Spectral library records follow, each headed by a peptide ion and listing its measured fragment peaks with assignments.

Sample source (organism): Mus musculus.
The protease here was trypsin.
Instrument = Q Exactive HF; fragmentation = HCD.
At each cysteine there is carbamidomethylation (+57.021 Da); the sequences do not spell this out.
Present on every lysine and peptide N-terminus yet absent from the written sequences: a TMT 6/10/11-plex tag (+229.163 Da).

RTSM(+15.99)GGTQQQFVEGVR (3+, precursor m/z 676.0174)
120.081 17 imm(F)
132.144 5
132.151 4
158.093 14 y1-NH3
173.150 4
175.119 43 y1
176.160 4
186.153 6
188.160 12
193.639 4 b1++
213.454 27
213.461 34
219.149 4
221.096 4
230.164 5
230.171 100 intact tag
230.177 4
240.098 17
248.181 53
248.188 4
273.212 5
273.682 12
289.207 6
301.427 24
314.182 10 y3-NH3
317.202 22
331.209 32 y3
350.195 6
376.275 20
387.167 5
398.161 6
430.286 10
445.256 5
458.240 4
460.252 5 y4
500.773 4
505.318 12
509.287 4
517.319 11
550.806 8
559.320 25 y5
589.359 4
633.440 5
706.389 23 y6
717.416 10
754.403 5
762.419 5
817.420 10 b6-H2O
833.456 4
834.452 13 y7
846.460 4
920.488 4
921.491 11
945.478 5 y8-NH3
962.503 6 y8
975.499 5
1034.576 4
1073.538 3 y9-NH3
1121.607 11
1192.647 18
1193.644 21
1195.655 11
1196.654 13
1981.500 4
Estimated confidence: firm

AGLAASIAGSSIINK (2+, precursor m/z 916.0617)
120.081 2
120.709 2
123.882 1
133.086 1
136.806 1
168.741 1
169.133 1
173.150 2
175.496 2
176.160 2
186.153 3
188.160 7
221.422 1
229.167 2
230.170 100 intact tag
230.177 7
248.181 5
250.561 2
254.150 3
273.212 11 a1
301.207 14 b1
301.428 17
313.244 2
330.234 3 a2
358.229 26 b2
372.260 2
376.275 20 y1
443.318 20 a3
471.313 36 b3
473.291 2 y2-NH3
490.319 28 y2
511.288 2
514.356 3 a4
542.351 32 b4
551.305 2
585.394 3 y3-H2O
603.403 20 y3
605.105 1
613.388 23 b5
664.386 9
672.426 6 a6
682.409 12 b6-H2O
700.420 28 b6
716.489 6 y4
725.331 3
725.367 2
725.683 1
777.470 3
785.509 3 y5-H2O
795.493 11 b7-H2O
803.523 3 y5
813.503 10 b7
868.622 2
884.541 7 b8
941.563 3 b9
947.573 9 y7
1008.167 2
1018.610 7 y8
1028.595 5 b10
1097.614 6 b11-H2O
1218.725 3 y10
1225.924 2
1637.318 2
1673.978 6
Estimated confidence: firm